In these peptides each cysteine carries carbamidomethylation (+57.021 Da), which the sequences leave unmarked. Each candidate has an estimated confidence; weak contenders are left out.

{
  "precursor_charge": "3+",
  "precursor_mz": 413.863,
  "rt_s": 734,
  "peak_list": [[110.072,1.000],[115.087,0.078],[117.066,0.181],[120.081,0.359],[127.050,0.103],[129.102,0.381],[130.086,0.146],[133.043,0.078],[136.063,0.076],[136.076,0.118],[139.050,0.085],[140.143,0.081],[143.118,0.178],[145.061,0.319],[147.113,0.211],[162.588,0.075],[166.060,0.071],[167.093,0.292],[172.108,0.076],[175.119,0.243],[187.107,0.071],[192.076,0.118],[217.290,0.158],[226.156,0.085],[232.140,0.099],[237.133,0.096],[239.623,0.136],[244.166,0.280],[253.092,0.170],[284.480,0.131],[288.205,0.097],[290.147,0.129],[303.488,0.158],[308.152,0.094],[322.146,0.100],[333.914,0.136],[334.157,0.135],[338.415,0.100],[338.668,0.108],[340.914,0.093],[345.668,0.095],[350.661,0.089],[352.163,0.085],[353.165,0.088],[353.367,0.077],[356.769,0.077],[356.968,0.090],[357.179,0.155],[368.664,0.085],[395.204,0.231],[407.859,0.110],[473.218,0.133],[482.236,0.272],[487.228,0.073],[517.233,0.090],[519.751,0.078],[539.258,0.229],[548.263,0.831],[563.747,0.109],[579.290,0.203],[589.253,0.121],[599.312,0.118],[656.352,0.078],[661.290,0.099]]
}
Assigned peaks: 175.119 [y1 +R]; 232.140 [y2 +G]; 395.204 [y3 +Y]; 482.236 [y4 +S]; 579.290 [y5 +P]; 290.147 [y5++]; 519.751 [y9++]; 548.263 [y10++ +G]; 145.061 [b2 +GS]; 661.290 [b7]; 539.258 [y10-H2O++]; 127.050 [b2-H2O]; 322.146 [b7-H2O++]; 117.066 [a2]; 407.859 [precursor-H2O+++]; 136.076 [imm(Y)]
Matches:
1. GSGSRQ[Deamidated]SPSYGR (95%)
Modified residues: deamidation on Q6
Elemental formula: C49H78N18O20
Monoisotopic mass: 1238.5640 Da
Matched intensity: 33%
Backbone bonds with an ion: 7 of 11
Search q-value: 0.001
Species: Homo sapiens
Observed mass: 1238.567 Da
Order not fixed by the main ion series: G1-S2, S4-S7

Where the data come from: Source species: Homo sapiens. Digested with trypsin. Setup: Q Exactive, HCD.